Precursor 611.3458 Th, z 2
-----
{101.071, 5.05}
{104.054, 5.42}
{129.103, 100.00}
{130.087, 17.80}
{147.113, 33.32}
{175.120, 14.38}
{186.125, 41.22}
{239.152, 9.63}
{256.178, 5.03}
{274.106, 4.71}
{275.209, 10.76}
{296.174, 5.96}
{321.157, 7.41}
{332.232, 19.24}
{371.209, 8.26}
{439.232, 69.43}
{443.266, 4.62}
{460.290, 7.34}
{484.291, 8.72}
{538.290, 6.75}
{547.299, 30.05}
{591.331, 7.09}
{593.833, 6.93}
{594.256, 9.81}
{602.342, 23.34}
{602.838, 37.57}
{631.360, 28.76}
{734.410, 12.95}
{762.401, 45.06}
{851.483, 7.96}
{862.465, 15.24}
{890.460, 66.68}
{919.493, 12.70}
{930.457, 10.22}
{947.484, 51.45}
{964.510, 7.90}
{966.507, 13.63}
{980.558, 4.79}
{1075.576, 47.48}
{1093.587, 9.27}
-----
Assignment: VRDLFMQGKK
Estimated confidence: confident, 99%
Calculated monoisotopic mass: 1220.6700 Da
Precursor mass error: +5.8 ppm
Intensity explained: 80%
Cleavages seen: 8 of 9
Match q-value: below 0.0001
From protein: ATP-dependent zinc metalloprotease FtsH (ftsH, A0A4V0YQY1)
Protein positions: 234-243
Residues the ladder does not order: V1-R2
Identified fragments: y(1)-H2O = 129.103, b(7) = 890.460, b(8) = 947.484, b(9) = 1075.576, b(6) = 762.401, int. GK = 186.125, precursor-NH3^2 = 602.838, y(1) = 147.113, b(5) = 631.360, precursor-H2O^2 = 602.342, y(3) = 332.232, y(1)-NH3 = 130.087, a(7) = 862.465, y(8) = 966.507, a(6) = 734.410, a(8) = 919.493, y(2) = 275.209, b(8)-NH3 = 930.457, b(2)-NH3 = 239.152, b(4) = 484.291, b(3) = 371.209, y(7) = 851.483, y(4) = 460.290, y(5) = 591.331, b(9)^2 = 538.290, Imm-M = 104.054, Imm-Q = 101.071, b(2) = 256.178, y(4)-NH3 = 443.266

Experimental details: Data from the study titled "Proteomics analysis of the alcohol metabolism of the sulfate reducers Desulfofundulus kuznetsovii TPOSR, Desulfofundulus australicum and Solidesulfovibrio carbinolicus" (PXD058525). Recorded for this sample: material: cells; genotype: wild type; treatment: electron donor: ethanol; dose: 20 mM; medium: sulfate basal medium with cobalt and vitamin B12; time: mid-exponential phase. Proteins were cut into peptides with trypsin. For these measurements the instrument was Orbitrap Exploris 480 and fragmentation was done by HCD.